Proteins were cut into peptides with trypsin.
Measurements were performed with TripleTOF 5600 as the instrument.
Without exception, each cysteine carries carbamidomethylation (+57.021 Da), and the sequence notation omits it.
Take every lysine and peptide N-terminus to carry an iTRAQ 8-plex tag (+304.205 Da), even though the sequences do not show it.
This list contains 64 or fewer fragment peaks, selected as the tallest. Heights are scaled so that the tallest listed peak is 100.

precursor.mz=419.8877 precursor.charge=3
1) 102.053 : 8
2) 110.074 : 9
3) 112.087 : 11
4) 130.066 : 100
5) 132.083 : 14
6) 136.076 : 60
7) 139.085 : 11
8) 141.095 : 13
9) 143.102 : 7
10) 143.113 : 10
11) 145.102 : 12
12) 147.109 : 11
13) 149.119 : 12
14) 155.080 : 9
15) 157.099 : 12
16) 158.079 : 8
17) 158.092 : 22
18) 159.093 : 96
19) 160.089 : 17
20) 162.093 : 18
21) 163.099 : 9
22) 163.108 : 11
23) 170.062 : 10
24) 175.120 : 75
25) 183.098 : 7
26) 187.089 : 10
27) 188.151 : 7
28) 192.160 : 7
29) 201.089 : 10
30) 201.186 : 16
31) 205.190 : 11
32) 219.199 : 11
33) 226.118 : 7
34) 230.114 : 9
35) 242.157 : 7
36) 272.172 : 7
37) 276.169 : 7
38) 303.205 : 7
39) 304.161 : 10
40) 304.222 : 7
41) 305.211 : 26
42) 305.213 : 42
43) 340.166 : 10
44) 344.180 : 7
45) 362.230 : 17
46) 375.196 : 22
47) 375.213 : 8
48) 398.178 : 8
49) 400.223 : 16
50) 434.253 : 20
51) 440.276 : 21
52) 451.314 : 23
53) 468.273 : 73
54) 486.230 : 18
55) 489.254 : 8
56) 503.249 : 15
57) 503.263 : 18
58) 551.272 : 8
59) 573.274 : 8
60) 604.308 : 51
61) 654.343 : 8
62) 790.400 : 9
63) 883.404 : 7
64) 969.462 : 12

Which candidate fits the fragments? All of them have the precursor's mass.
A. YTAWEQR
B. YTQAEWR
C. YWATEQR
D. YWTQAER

D, that is, YWTQAER. Matches among the b and y ions: 3 for A, 3 for B, 5 for C and 8 for D.

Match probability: 0.99
Peaks accounted for:
112.087 → immonium R-NH3
136.076 → immonium Y
158.092 → y1-NH3
159.093 → immonium W
175.120 → y1
201.089 → int(AE)
230.114 → int(TQ)
304.161 → y2
305.213 → cleaved tag
375.196 → y3
440.276 → a1
468.273 → b1
486.230 → y4-NH3
503.263 → y4
604.308 → y5
654.343 → b2
790.400 → y6